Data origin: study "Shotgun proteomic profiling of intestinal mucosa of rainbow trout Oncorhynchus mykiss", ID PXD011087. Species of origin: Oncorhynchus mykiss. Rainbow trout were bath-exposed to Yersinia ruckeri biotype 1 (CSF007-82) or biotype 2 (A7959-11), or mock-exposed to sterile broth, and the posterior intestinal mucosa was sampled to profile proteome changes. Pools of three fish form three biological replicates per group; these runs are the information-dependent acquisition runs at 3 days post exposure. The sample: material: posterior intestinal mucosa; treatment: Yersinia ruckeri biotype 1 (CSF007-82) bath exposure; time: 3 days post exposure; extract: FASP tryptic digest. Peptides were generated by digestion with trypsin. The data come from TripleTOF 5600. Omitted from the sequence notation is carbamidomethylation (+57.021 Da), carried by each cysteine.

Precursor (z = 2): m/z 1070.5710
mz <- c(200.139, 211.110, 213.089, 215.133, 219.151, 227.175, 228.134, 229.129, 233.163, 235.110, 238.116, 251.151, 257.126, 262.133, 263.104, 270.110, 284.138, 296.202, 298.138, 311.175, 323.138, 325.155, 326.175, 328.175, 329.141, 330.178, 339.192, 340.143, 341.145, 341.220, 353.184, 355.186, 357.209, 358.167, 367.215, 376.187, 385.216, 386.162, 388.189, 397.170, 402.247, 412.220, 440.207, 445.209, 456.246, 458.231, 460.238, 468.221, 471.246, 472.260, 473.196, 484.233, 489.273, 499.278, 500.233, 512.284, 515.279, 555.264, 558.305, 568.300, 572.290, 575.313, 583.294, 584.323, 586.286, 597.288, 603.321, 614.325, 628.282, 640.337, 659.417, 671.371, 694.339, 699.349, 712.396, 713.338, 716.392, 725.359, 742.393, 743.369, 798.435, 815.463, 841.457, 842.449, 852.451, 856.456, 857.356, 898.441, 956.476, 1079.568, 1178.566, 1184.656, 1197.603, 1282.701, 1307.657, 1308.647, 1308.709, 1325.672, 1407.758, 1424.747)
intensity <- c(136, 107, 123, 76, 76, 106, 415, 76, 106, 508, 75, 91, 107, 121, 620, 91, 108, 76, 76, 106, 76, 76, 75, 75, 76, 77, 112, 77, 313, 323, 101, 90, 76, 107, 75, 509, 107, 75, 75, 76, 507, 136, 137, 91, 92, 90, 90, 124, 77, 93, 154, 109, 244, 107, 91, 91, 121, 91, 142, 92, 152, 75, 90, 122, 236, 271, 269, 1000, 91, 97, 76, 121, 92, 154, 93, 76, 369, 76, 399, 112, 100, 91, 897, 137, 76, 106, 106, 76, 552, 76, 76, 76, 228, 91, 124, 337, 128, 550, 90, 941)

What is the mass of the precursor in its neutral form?
In daltons, 2139.127, from (m/z − 1.00728) × 2.

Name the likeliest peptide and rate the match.
DFILNIVQQLDVQPDQVR
Confidence in the match: high

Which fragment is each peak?
internal LN-CO at 200.139 | internal PD at 213.089 | internal IL at 227.175 | internal LN at 228.134 | internal QQ-CO at 229.129 | a2 at 235.110 | internal QQ at 257.126 | b2 at 263.104 | internal QPD at 341.145 | internal ILN at 341.220 | b3 at 376.187 | y3-NH3 at 385.216 | y3 at 402.247 | internal QLDV at 456.246 | b4 at 489.273 | b5-NH3 at 586.286 | y5-NH3 at 597.288 | b5 at 603.321 | y5 at 614.325 | b6 at 716.392 | y6-NH3 at 725.359 | y6 at 742.393 | b7-NH3 at 798.435 | b7 at 815.463 | y7 at 841.457 | y8 at 956.476 | b10 at 1184.656 | y10 at 1197.603 | y11-H2O at 1307.657 | y11-NH3 at 1308.647 | y11 at 1325.672 | y12 at 1424.747

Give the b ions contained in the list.
b2, b3, b4, b5, b6, b7 and b10.

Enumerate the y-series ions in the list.
y3, y5, y6, y7, y8, y10, y11 and y12.

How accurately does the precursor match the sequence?
m/z (calc) = 1070.5735; error = -2.3 ppm.